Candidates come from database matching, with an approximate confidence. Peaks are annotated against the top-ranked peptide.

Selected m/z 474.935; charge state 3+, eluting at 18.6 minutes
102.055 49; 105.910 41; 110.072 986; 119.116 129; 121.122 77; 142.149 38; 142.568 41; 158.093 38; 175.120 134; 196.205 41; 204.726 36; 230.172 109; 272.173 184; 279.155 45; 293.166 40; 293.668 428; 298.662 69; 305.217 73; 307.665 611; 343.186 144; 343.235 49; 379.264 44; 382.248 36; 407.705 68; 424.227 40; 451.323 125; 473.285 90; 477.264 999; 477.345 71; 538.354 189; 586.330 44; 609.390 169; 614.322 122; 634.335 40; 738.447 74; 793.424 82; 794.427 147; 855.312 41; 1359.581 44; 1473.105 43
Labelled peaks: y1 = 451.32 | y2 = 538.35 | y3 = 609.39 | b2 = 477.26 | b3 = 614.32 | b3^2 = 307.67 | b4^2 = 343.19 | b5^2 = 407.71 | b3-H2O^2 = 298.66 | a3 = 586.33 | immonium E = 102.06 | immonium H = 110.07 | cleaved tag = 305.22
Rank 1: [TMTpro]-GDHAEASK[TMTpro] (99%)
PTMs: a TMTpro tag on the N-terminus and a TMTpro tag on K8
Explained intensity: 63%
From protein: APC membrane recruitment protein 2 (Amer2, Q8CCJ4)
Residues: 170-177
Species: Mus musculus
Observed mass: 1421.783 Da

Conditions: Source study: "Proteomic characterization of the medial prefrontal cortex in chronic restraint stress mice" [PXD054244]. The sample comes from Mus musculus. Protein cleavage by trypsin. The instrument used was Orbitrap Fusion Lumos.